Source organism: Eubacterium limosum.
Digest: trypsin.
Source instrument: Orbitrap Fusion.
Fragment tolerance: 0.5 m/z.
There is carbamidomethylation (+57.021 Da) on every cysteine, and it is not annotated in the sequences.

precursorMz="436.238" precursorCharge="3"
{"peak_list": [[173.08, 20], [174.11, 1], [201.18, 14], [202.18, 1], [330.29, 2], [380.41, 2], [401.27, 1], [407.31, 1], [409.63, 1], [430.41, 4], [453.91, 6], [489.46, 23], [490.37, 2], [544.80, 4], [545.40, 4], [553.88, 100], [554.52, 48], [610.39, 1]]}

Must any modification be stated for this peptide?
No, none to report.

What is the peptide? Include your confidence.
- SLEAFLEDVKR, probability 0.99

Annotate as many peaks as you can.
y7(2+): 453.91
y8(2+): 489.46
y9(2+): 553.88
b2: 201.18
b3: 330.29
y9-18(2+): 544.80
a2: 173.08
prec-18(3+): 430.41

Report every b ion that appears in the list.
b2 and b3.

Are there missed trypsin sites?
It contains 1, located after K10.

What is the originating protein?
DUF6485 family protein (PTZ04_07345, A0ABT5UMD6), residues 68 to 78 (other genes whose proteins hold it: 2).